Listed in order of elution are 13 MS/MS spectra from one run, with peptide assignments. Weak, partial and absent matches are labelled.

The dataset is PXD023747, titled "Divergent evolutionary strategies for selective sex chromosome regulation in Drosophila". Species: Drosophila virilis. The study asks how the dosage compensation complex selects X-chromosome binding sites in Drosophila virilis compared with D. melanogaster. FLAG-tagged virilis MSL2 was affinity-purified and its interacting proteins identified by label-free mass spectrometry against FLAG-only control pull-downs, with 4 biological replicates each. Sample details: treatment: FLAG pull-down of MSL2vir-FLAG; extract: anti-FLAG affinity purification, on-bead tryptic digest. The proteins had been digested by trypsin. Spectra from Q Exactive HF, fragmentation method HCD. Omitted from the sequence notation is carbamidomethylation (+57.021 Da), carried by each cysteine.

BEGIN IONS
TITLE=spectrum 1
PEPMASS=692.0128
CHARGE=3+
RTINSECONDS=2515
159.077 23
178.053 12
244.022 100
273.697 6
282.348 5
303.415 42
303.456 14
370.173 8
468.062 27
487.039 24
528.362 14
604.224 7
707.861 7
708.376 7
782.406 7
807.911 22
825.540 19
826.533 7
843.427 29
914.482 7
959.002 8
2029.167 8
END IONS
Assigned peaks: y16(2+) = 843.427 | b2 = 159.077 | y15(2+) = 807.911 | y7 = 825.540 | y4 = 528.362 | b5-H2O = 370.173 | y13(2+) = 707.861
Top hit: SASAAAAESNSDDAPTVPKKR as its M+1 isotope (0.90)
Formula: C84H141N27O34; Cleavages seen: 6 of 20; Protein: Chromosomal protein D1 (Dvir\GJ10103, B4M554); Observed mass: 2073.017 Da (M+1 peak)

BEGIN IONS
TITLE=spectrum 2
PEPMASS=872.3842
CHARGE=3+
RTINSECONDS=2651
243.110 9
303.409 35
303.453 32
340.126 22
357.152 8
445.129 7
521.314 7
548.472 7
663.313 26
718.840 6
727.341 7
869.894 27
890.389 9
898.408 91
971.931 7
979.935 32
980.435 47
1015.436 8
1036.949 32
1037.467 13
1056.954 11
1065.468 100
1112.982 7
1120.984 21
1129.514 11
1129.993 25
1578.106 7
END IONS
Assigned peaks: y20(2+) = 1065.468 | y17(2+) = 898.408 | y18(2+) iso1 = 980.435 | y19(2+) = 1036.949 | y18(2+) = 979.935 | y16(2+) = 869.894 | y12(2+) = 663.313 | b24-H2O(2+) = 1129.993 | b5-NH3 = 340.126 | y21-NH3(2+) = 1120.984 | y20-NH3(2+) = 1056.954 | y21(2+) = 1129.514 | b4 = 243.110 | b5 = 357.152 | y13(2+) = 727.341
Top hit: AGGGNQGNYGGNNQGFNNGGGNNRRY as its M+1 isotope (0.90)
Formula: C104H152N42O39; Cleavages seen: 9 of 25; Protein: Uncharacterized protein, isoform A (Dvir\GJ22934, B4LWP1); Observed mass: 2614.131 Da (M+1 peak)

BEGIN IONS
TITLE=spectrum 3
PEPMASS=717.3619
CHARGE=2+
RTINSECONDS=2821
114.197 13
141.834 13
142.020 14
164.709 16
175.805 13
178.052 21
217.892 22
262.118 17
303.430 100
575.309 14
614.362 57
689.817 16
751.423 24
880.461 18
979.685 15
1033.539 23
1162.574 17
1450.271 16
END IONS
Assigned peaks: y6 = 614.362 | y7 = 751.423 | y8 = 880.461 | b2 = 262.118
Top hit: NFYQEHPTVAAR as its M+1 isotope (0.85)
Formula: C64H93N19O19; Cleavages seen: 4 of 11; Protein: RNA helicase (Dvir\GJ14499, B4MBS5); Observed mass: 1432.709 Da (M+1 peak)

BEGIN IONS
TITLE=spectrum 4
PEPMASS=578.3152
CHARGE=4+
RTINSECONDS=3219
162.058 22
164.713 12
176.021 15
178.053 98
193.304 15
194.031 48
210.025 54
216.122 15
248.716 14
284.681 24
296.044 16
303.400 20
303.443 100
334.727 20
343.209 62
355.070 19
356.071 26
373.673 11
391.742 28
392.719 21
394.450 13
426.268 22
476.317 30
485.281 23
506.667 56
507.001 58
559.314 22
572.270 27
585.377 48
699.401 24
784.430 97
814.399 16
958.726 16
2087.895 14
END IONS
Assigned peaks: y7 = 784.430 | y3 = 343.209 | b5 = 572.270 | y7(2+) = 392.719 | b7 = 814.399
Top hit: KVNDDIELEELKVPESKPAR as its M+1 isotope (0.60)
Observed mass: 2309.232 Da (M+1 peak)

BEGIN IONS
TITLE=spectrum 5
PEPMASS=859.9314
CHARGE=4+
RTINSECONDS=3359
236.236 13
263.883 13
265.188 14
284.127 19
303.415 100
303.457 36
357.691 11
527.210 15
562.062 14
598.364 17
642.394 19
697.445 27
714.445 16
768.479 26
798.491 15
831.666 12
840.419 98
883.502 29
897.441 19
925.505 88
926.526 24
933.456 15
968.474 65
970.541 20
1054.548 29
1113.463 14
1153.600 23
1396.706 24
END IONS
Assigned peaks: y16(2+) = 840.419 | y8 = 925.505 | y19(2+) = 968.474 | b8 = 883.502 | y9 = 1054.548 | b6 = 697.445 | b7 = 768.479 | y13 = 1396.706 | y10 = 1153.600 | b9 = 970.541 | y17(2+) = 897.441 | y5 = 642.394 | internal PAD = 284.127 | b5 = 598.364 | internal PADGGE = 527.210
Top hit: NRLTIVADSNSDTIAANPADGGEVEPGEPEIKR as its M+1 isotope (0.85)
Formula: C143H235N43O55; Cleavages seen: 13 of 32; Protein: Exonuclease domain-containing protein (Dvir\GJ13378, B4LIB4); Observed mass: 3435.696 Da (M+1 peak)

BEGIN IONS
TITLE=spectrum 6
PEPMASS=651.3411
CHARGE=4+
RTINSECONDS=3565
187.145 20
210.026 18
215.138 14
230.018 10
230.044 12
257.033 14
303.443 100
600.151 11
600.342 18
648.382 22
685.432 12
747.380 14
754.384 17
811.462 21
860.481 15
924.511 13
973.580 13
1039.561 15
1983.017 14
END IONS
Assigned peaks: y5 = 648.382 | a2 = 187.145 | y13(2+) = 754.384 | y8 = 1039.561 | b2 = 215.138
Top hit: ITLQLTHSEAPGDAQDLYFKTPR as its M+1 isotope (0.60)
Observed mass: 2601.335 Da (M+1 peak)

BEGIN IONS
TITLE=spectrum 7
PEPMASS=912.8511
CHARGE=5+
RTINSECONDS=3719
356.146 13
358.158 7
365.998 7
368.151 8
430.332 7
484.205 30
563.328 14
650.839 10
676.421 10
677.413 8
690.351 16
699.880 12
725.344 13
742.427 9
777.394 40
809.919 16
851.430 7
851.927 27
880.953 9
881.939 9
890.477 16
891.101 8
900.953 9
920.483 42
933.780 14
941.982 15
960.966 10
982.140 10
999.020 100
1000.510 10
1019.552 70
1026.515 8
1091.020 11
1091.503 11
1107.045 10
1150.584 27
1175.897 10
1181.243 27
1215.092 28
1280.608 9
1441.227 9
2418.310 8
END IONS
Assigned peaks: y17(2+) = 999.020 | b9 = 1019.552 | b8 = 920.483 | internal PEEQ = 484.205 | y21(2+) = 1215.092 | y20(2+) = 1150.584 | y14(2+) iso1 = 851.927 | y16-NH3(2+) = 941.982 | b5 = 563.328 | internal PEEQLQ = 725.344 | internal PEE = 356.146 | b6 = 676.421 | y19(2+) = 1107.045 | y25(3+) = 982.140 | b17(2+) = 1000.510 | y22(2+) = 1280.608 | y15(2+) = 900.953 | y14(2+) = 851.430 | internal LED = 358.158
Top hit: HAQLLLEDVPEEQLQQQMESSEPVVTSQTDTRMNLRNHK as its M+1 isotope (0.85)
Formula: C190H312N58O68S2; Cleavages seen: 12 of 38; Observed mass: 4559.219 Da (M+1 peak)

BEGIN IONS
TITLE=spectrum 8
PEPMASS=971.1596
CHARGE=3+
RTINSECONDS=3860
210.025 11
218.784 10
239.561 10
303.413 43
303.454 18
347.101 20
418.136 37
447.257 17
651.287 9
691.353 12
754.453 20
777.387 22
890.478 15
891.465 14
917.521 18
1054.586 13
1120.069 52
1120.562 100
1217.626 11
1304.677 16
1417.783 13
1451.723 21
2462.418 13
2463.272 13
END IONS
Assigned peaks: y21(2+) iso1 = 1120.562 | y21(2+) = 1120.069 | y7 = 754.453 | y8 = 917.521 | y11 = 1304.677 | y12 = 1417.783 | y9 = 1054.586 | y23-H2O = 2463.272 | y10 = 1217.626
Top hit: ALMGGELPASSTYSGALSYHYPQAGLIR as its M+1 isotope (0.90)
Formula: C130H200N34O40S; Cleavages seen: 7 of 27; Protein: Uncharacterized protein, isoform E (Dvir\GJ14297, B4MBH9); Observed mass: 2910.457 Da (M+1 peak)

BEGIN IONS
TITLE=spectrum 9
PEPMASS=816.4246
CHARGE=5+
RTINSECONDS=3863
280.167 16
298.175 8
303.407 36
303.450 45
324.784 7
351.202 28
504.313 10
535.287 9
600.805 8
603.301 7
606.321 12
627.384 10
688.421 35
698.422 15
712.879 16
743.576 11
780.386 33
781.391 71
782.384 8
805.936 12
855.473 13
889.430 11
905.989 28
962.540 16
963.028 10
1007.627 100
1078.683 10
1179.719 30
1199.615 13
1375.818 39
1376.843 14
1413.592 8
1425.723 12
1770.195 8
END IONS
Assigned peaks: y17(2+) = 905.989 | y18(2+) = 962.540 | y13(2+) = 712.879 | y16(2+) = 855.473 | y11 = 1199.615 | y15(2+) = 805.936
Top hit: YALPQGYEADKVASTLSSDGVLTVSVPKPAAIEDKGNER as its M+2 isotope (0.60)
Observed mass: 4077.087 Da (M+2 peak)

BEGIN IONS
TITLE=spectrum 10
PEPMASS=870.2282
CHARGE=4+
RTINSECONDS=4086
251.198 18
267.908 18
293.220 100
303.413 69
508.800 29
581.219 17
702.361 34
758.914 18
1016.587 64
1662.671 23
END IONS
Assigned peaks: y8 = 1016.587 | b13(2+) = 702.361 | y8(2+) = 508.800 | b14(2+) = 758.914
Top hit: LLGIRPDTAAEEHLLSQANQSLTPNIFEKLR as its M+3 isotope (0.60)
Observed mass: 3476.884 Da (M+3 peak)

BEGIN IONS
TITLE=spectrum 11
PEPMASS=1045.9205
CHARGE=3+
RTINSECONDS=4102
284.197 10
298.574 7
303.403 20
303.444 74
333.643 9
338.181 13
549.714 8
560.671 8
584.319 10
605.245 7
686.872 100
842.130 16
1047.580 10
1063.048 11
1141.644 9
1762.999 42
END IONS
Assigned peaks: y12(2+) = 686.872 | b16 = 1762.999 | y2 = 338.181 | b3 = 284.197
Top hit: LVAIVDVIDQNRVLVDGPLTGVPRQEYR as its M+1 isotope (0.60)
Observed mass: 3134.740 Da (M+1 peak)

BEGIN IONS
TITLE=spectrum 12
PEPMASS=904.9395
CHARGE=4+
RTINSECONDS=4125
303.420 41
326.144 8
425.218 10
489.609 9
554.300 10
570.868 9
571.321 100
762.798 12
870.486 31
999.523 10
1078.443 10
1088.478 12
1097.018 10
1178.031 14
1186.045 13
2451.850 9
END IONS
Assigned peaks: y5 = 571.321 | y7 = 870.486 | b20(2+) = 1186.045 | y8 = 999.523 | b9 = 1078.443 | y5-NH3 = 554.300 | internal PNNV = 425.218 | internal PNN = 326.144
Top hit: MSMKEVDEQMLNIQNKNSSYFVEWIPNNVK as its M+1 isotope (0.60)
Observed mass: 3615.729 Da (M+1 peak)

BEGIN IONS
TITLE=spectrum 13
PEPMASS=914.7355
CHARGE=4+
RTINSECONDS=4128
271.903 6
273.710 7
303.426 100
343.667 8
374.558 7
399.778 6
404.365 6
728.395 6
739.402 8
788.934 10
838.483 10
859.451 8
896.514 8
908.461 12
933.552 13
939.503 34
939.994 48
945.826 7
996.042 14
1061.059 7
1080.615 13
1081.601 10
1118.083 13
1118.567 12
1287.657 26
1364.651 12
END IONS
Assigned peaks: y16(2+) = 939.503 | y22(2+) = 1287.657 | y17(2+) = 996.042 | y19(2+) = 1118.083 | b9 = 1080.615 | b8 = 933.552 | y13(2+) = 788.934 | y14(2+) = 838.483 | y12(2+) = 739.402
Top hit: KLIQTYSVFPNQDEISDVVVQPYNSMLTLRR as its M+2 isotope (0.90)
Formula: C163H261N43O50S; Cleavages seen: 8 of 30; Protein: Tubulin gamma chain (Dvir\GJ17947, A0A0Q9VZ69); Observed mass: 3654.913 Da (M+2 peak)